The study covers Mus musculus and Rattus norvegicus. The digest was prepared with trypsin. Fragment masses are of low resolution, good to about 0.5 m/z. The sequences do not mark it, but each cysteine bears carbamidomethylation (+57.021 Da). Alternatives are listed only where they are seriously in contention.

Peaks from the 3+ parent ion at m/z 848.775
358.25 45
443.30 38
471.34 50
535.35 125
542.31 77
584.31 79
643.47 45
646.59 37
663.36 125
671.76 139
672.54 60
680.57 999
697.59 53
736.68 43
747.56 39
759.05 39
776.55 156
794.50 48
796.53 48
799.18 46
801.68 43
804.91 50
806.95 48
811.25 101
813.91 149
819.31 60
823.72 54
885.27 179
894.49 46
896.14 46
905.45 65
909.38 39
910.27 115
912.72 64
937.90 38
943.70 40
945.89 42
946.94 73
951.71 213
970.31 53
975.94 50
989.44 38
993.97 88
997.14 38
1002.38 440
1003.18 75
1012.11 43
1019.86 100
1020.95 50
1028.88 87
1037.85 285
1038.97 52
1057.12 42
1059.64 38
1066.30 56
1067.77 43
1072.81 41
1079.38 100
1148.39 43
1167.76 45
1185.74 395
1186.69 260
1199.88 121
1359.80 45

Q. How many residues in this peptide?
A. 21 residues.

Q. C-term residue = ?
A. Residue: lysine (K).

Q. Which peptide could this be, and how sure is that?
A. [Gln->pyro-Glu]-QVFLATWKDIPNENELQFQIK (99%)

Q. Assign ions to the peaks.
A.
| m/z | ion |
|---|---|
| 535.35 | y4 |
| 663.36 | y5 +Q |
| 776.55 | y6 +L |
| 905.45 | y7 +E |
| 1019.86 | y8 +N |
| 1359.80 | y11 +PNE |
| 680.57 | y11++ |
| 794.50 | y13++ +DI |
| 951.71 | y15++ +WK |
| 1002.38 | y16++ +T |
| 1037.85 | y17++ +A |
| 358.25 | b3 +[Gln->pyro-Glu]-QVF |
| 471.34 | b4 +L |
| 542.31 | b5 +A |
| 643.47 | b6 +T |
| 1185.74 | b10 |
| 885.27 | b15++ |
| 1079.38 | b18++ +LQF |
| 1199.88 | b20++ +QI |
| 671.76 | y11-H2O++ or y11-NH3++ |
| 1028.88 | y17-H2O++ or y17-NH3++ |
| 1020.95 | y8 isotope |
| 1186.69 | b10 isotope |

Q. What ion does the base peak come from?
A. m/z 680.57 is assigned as y11++, that is, the last 11 residues (PNENELQFQIK), charge 2+.

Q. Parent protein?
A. AP-2 complex subunit beta (Ap2b1, Q9DBG3, Mus musculus), residues 835 to 855 (shared; other genes: 1).